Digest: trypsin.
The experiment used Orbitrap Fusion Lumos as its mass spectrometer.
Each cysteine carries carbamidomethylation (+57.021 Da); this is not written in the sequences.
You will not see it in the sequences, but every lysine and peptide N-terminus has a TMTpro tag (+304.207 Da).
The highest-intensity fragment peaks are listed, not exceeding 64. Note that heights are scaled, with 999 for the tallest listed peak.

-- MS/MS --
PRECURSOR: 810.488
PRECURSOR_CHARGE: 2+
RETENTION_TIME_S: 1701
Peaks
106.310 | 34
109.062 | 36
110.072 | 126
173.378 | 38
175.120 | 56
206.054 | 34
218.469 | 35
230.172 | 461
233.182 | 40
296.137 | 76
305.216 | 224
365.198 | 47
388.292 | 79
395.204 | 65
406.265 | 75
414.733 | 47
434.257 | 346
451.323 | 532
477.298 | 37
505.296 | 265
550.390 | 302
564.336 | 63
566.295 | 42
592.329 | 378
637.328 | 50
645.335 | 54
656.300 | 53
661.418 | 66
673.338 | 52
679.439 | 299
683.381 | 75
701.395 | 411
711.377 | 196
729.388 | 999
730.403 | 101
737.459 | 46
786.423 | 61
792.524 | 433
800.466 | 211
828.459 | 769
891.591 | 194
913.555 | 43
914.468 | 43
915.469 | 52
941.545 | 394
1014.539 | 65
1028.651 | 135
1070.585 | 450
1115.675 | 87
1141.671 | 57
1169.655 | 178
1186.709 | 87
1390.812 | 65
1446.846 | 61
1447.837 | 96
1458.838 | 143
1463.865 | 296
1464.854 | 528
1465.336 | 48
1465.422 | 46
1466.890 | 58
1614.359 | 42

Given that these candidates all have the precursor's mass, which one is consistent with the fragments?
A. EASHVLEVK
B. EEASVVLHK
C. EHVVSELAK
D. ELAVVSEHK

EASHVLEVK, labeled A. Ion types: b and y; matched: 18 for A, 4 for B, 4 for C and 4 for D.

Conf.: 99%
Matched peaks:
ion	m/z
immonium H	110.072
ASH internal	296.137
cleaved tag	305.216
b4++	365.198
ASHV internal	395.204
a1+	406.265
b5++	414.733
b1+	434.257
y1+	451.323
a2+	477.298
b2+	505.296
y2+	550.390
a3+	564.336
b3+	592.329
y3-H2O+	661.418
y3+	679.439
a4+	701.395
b4-H2O+	711.377
b4+	729.388
y4+	792.524
a5+	800.466
b5+	828.459
y5+	891.591
b6+	941.545
y6+	1028.651
b7+	1070.585
y7+	1115.675
b8+	1169.655
y8+	1186.709